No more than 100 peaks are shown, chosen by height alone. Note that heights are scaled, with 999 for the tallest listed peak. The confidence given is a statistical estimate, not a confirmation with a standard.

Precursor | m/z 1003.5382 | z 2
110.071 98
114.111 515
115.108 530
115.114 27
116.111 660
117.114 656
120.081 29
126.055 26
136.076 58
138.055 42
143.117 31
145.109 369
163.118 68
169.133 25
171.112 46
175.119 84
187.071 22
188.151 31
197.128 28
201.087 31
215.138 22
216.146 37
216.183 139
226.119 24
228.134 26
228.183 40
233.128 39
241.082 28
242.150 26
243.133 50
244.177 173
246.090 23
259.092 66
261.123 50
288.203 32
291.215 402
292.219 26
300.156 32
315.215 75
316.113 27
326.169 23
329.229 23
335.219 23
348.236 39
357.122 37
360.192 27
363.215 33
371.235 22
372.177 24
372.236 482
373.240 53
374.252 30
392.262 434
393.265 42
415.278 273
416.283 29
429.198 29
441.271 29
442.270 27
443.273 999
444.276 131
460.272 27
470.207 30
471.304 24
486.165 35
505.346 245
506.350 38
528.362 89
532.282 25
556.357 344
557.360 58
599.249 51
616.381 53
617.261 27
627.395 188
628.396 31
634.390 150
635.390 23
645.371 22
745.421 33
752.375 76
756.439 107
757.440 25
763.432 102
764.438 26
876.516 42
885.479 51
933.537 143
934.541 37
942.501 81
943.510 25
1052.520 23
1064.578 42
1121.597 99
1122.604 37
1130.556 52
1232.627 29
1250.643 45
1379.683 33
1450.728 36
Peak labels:
| m/z | ion |
|---|---|
| 291.215 | y1 +K[+144.1021] |
| 392.262 | y2 +T |
| 505.346 | y3 +I |
| 634.390 | y4 +E |
| 763.432 | y5 +E |
| 876.516 | y6 +L |
| 933.537 | y7 +G |
| 1064.578 | y8 +M |
| 1121.597 | y9 +G |
| 1250.643 | y10 +E |
| 1379.683 | y11 +E |
| 1450.728 | y12 +A |
| 244.177 | b1 +[+144.1021]-V |
| 315.215 | b2 +A |
| 372.236 | b3 +G |
| 443.273 | b4 +A |
| 556.357 | b5 +L |
| 627.395 | b6 +A |
| 756.439 | b7 +E |
| 885.479 | b8 +E |
| 942.501 | b9 +G |
| 1130.556 | b11 +MG |
| 374.252 | y2-H2O |
| 616.381 | y4-H2O |
| 745.421 | y5-H2O |
| 1232.627 | y10-H2O |
| 216.183 | a1 |
| 415.278 | a4 |
| 528.362 | a5 |
| 143.117 | internal GL-CO |
| 171.112 | internal GL |
| 187.071 | internal EG |
| 197.128 | internal IT-H2O |
| 201.087 | internal AE |
| 215.138 | internal IT |
| 241.082 | internal EE-H2O |
| 242.150 | internal GAL |
| 243.133 | internal LE |
| 246.090 | internal GMG |
| 259.092 | internal EE |
| 300.156 | internal GLE |
| 316.113 | internal EEG |
| 372.177 | internal LEE |
| 429.198 | internal GLEE |
| 145.109 | whole tag |
| 114.111 | reporter |
| 115.108 | reporter |
| 115.114 | reporter |
| 116.111 | reporter |
| 117.114 | reporter |
| 292.219 | y1 13C |
| 373.240 | b3 13C |
| 393.265 | y2 13C |
| 416.283 | a4 13C |
| 444.276 | b4 13C |
| 506.350 | y3 13C |
| 557.360 | b5 13C |
| 628.396 | b6 13C |
| 635.390 | y4 13C |
| 757.440 | b7 13C |
| 764.438 | y5 13C |
| 934.541 | y7 13C |
| 943.510 | b9 13C |
| 1122.604 | y9 13C |
Best match: [+144.1021]-VAGALAEEGMGLEEITK[+144.1021] (firm)
PTMs: an iTRAQ 4-plex tag on the N-terminus and an iTRAQ 4-plex tag on K17 | Molecular formula: C81[13C]6H148N20[15N]2O29S | Theoretical neutral mass: 2005.0645 Da | Precursor error: -1.3 ppm | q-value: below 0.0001 | Precursor neutral mass: 2005.062 Da

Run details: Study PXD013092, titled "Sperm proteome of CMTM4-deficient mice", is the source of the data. The sample derives from Mus musculus. Conditions of this sample: material: sperm; itraq mix: Cmtm4 knockout and wild type. Proteolytic enzyme: trypsin. Instrument = Q Exactive.